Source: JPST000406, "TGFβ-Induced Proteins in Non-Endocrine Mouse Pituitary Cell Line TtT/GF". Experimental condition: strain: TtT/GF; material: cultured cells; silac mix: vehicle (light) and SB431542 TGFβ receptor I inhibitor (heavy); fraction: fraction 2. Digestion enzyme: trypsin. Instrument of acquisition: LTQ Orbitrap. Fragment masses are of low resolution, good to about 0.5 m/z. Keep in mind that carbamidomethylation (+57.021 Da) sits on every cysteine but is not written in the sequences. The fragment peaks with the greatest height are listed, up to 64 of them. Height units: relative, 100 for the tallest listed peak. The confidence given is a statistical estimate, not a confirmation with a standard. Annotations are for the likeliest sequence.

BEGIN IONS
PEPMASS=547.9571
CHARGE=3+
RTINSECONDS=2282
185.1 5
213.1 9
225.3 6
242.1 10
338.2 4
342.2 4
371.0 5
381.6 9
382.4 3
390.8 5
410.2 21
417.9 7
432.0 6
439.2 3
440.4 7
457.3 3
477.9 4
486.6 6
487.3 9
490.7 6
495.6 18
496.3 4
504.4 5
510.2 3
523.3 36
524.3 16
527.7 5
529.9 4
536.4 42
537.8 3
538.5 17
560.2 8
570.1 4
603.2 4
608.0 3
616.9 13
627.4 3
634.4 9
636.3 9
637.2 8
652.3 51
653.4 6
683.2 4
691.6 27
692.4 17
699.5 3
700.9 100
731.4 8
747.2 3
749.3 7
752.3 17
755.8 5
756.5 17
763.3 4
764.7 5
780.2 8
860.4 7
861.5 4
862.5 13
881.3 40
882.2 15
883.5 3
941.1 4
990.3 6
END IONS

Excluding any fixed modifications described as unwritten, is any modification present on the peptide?
Yep: a heavy SILAC label on K4 and a heavy SILAC label on R13.

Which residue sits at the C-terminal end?
Arginine, R.

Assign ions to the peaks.
- 242.1: b2
- 381.6: y6-H2O(2+)
- 390.8: y6(2+)
- 410.2: y3
- 495.6: b8(2+) or y8-H2O(2+)
- 523.3: y4
- 524.3: y4 isotope
- 560.2: b9(2+) or y9-H2O(2+)
- 616.9: b10(2+)
- 634.4: b5
- 636.3: y10(2+)
- 652.3: y5
- 653.4: y5 isotope
- 700.9: y11(2+)
- 749.3: b6
- 862.5: b7

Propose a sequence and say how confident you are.
LQEK[+6.0201]EDLQELNDR[+6.0201] (confidence 99%)

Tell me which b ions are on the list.
b2, b5, b6, b7 and b10.

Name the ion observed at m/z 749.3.
At m/z 749.3 the ion is b6, which denotes the first 6 residues (LQEKED), charge 1+.

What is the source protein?
Prelamin-A/C (Lmna, P48678), residues 29 to 41.